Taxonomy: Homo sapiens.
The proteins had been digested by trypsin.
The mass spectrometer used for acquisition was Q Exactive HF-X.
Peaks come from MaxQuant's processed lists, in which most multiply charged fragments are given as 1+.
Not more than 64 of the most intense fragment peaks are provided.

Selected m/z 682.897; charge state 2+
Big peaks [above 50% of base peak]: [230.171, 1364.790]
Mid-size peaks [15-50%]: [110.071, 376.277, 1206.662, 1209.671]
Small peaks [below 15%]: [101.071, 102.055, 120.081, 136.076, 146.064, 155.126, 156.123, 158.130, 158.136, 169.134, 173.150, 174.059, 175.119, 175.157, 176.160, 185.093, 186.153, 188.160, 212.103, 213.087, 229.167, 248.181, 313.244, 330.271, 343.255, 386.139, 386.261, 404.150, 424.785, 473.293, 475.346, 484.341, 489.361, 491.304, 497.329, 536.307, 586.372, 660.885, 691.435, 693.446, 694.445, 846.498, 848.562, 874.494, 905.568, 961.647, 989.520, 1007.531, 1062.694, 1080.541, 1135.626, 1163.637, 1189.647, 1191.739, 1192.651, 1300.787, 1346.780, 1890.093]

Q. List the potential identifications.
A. [Acetyl]-METLK[TMT6plex]DK[TMT6plex] (confidence 0.99)

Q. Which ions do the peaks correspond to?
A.
y1	376.277
y2	491.304
y3	848.562
y4	961.647
y5	1062.694
y6	1191.739
b1	174.059
b3	404.150
b5	874.494
b6	989.520
y2-H2O	473.293
b3-H2O	386.139
a1	146.064
a5	846.498
prec	1364.790
imm E	102.055
whole tag	230.171

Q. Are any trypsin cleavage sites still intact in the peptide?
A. 1, located after K5.